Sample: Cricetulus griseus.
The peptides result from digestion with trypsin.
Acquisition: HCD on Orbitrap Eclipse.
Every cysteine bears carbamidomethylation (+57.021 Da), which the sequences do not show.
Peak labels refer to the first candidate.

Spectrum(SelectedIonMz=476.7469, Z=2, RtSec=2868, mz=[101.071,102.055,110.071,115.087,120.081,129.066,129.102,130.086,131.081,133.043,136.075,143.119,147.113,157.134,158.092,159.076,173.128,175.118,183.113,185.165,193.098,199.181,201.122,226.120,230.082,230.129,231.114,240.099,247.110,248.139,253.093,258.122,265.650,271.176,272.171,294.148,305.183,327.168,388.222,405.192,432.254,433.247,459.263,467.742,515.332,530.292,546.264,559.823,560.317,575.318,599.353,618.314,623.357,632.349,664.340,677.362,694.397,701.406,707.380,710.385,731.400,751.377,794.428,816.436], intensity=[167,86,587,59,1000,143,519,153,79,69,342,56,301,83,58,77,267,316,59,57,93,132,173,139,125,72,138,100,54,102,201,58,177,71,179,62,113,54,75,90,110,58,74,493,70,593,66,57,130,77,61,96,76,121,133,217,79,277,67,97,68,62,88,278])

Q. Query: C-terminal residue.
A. Residue: lysine (K).

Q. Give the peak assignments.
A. y1 +K = 147.11; y3 +SA = 305.18; y4 +Q = 433.25; y5 +P = 530.29; y5^2 = 265.65; y6 +F = 677.36; y1-H2O = 129.10; y1-NH3 = 130.09; y2-NH3 = 201.12; b2-H2O = 258.12; b3-H2O = 405.19; a1 = 101.07; a2 = 248.14; precursor-H2O^2 = 467.74; immonium F = 120.08

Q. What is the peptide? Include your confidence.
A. QFFPQSAK
Match probability: 0.99

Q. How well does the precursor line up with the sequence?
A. Against the calculated m/z of 476.7480, the error is -2.3 ppm.

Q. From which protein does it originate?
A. Lipase (Lipa, G3HQY6), residues 230 to 237 (shared; other genes: 1).

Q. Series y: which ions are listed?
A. y1, y3, y4, y5 and y6.

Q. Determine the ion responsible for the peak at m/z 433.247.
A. m/z 433.247 is identified as y4, representing the last 4 residues (QSAK), charge 1+.